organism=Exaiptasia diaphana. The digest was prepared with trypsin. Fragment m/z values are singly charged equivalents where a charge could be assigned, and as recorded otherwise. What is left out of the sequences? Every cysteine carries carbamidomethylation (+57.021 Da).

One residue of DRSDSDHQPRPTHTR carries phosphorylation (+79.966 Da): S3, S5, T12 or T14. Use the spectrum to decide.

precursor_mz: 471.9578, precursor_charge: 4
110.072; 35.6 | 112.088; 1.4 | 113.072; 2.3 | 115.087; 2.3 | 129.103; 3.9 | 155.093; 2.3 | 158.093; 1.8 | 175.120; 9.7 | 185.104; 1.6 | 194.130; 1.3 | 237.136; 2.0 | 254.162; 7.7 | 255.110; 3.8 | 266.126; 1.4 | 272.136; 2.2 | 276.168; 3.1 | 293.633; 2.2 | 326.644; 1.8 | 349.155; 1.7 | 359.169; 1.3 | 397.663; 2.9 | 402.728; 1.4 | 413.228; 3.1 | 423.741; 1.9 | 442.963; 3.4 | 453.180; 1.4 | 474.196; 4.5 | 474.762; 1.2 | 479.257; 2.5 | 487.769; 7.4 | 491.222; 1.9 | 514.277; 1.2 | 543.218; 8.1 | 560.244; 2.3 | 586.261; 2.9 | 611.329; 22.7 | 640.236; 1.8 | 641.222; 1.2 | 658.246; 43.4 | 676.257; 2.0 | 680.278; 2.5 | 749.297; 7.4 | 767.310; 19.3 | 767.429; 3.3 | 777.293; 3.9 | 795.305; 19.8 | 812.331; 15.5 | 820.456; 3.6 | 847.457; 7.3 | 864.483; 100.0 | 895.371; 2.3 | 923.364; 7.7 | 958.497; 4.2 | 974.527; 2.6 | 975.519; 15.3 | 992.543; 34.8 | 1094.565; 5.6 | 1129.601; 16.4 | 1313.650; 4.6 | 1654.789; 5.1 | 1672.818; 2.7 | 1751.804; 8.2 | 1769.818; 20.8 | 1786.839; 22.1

The site turns out to be S5: DRSDS[Phospho]DHQPRPTHTR. The ions b3 at 359.169 and b4 at 474.196 fit S5 and not S3. What is seen for y5 at 611.329, y7 at 864.483 and y8 at 992.543 fits S5 and does not fit T12. Ion(s) y5 at 611.329, y7 at 864.483 and y8 at 992.543: match for S5, no match for T14.

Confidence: 0.98
Annotated peaks: immonium H at 110.072 | immonium R-NH3 at 112.088 | y1-NH3 at 158.093 | y1 at 175.120 | int. PR at 254.162 | b2-NH3 at 255.110 | int. HQ at 266.126 | b2 at 272.136 | y2 at 276.168 | b3 at 359.169 | y3 at 413.228 | y7-H2O++ at 423.741 | b4 at 474.196 | y8-H2O++ at 487.769 | y4 at 514.277 | b5-H3PO4 at 543.218 | y5 at 611.329 | b6-H3PO4 at 658.246 | y6 at 767.429 | b7-H3PO4 at 795.305 | y7-NH3 at 847.457 | y7 at 864.483 | b8-H3PO4 at 923.364 | y8-H2O at 974.527 | y8-NH3 at 975.519 | y8 at 992.543 | y9 at 1129.601 | y11-H3PO4 at 1313.650